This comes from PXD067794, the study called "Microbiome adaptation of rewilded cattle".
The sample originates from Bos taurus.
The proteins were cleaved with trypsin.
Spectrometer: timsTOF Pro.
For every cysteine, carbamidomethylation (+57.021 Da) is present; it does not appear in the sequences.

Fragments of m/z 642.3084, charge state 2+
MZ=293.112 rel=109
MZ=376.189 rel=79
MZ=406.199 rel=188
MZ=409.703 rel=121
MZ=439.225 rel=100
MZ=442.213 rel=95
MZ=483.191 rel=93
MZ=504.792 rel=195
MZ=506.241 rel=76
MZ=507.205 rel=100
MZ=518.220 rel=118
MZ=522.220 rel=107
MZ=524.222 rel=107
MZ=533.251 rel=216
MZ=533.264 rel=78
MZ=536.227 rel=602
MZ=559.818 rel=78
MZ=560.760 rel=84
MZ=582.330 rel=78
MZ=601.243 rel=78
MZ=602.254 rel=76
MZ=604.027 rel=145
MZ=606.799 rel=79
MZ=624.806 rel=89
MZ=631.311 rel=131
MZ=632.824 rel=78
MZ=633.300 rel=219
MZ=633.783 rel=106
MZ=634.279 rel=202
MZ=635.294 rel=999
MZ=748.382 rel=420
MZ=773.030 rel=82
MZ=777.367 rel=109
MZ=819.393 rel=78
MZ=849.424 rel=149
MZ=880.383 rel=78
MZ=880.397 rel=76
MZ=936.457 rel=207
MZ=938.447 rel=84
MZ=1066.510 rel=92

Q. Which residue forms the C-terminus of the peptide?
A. Arginine, written R.

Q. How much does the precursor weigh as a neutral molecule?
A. Subtract 1.00728 from the m/z and multiply the result by 2: 1282.602 Da.

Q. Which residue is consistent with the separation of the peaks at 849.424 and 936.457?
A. The gap equals 87.033 and corresponds to serine (S), which has a residue mass of 87.032.

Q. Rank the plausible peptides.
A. FAESTIVCNSR (prob. 0.99)

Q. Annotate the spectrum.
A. 376.189 [y3+] | 518.220 [b5-H2O+] | 533.251 [y9++] | 536.227 [b5+] | 631.311 [b6-H2O+] | 633.300 [precursor-H2O++] | 633.783 [precursor-NH3++] | 635.294 [y5+] | 748.382 [b7+] | 849.424 [y7+] | 936.457 [y8+]

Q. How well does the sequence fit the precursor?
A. +3.6 ppm, based on a calculated m/z of 642.3061.

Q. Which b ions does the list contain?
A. b5 and b7.

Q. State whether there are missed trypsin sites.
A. None present.